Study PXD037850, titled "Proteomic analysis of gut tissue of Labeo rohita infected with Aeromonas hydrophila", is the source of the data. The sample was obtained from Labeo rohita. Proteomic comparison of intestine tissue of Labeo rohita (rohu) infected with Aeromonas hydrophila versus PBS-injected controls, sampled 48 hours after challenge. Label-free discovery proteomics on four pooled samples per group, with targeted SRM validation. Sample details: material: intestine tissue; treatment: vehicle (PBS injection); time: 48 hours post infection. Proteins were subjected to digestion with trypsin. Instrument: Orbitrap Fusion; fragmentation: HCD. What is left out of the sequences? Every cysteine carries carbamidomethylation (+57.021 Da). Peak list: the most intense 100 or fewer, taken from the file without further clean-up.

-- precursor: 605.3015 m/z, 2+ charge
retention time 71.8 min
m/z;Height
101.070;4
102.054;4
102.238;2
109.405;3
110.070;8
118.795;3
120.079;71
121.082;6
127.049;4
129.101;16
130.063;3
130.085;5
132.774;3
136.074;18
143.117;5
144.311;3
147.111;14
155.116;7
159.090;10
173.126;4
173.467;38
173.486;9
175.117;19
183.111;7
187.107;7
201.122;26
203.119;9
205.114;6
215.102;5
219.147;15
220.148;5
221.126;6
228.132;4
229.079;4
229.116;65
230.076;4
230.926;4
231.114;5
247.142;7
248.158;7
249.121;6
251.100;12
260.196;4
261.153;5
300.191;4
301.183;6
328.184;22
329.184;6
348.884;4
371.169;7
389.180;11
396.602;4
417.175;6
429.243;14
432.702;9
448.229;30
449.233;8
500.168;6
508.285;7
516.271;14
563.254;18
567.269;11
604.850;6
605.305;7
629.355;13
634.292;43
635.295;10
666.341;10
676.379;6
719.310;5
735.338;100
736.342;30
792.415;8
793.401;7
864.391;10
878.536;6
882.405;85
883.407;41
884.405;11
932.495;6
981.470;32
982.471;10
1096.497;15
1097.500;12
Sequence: LDVFTADLCR (confidence 99%)
Chemical formula: C52H84N14O17S
Calculated monoisotopic mass: 1208.5860 Da
Error: +2.1 ppm
Matched intensity: 65%
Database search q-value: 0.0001
Residues whose order the peaks leave open: L8-C9
Peak identities: 175.12 = y1; 448.23 = y3; 563.25 = y4; 634.29 = y5; 735.34 = y6; 882.41 = y7; 981.47 = y8; 1096.50 = y9; 229.12 = b2; 328.18 = b3; 864.39 = y7-H2O; 432.70 = y7-H2O 2+; 201.12 = a2; 300.19 = a3; 187.11 = DV-CO internal; 215.10 = DV internal; 219.15 = VF-CO internal; 221.13 = FT-CO internal; 247.14 = VF internal; 249.12 = FT internal; 120.08 = imm F; 121.08 = imm F isotope; 220.15 = VF-CO internal isotope; 329.18 = b3 isotope; 449.23 = y3 isotope; 635.30 = y5 isotope; 736.34 = y6 isotope; 883.41 = y7 isotope; 884.41 = y7 2nd isotope; 982.47 = y8 isotope; 1097.50 = y9 isotope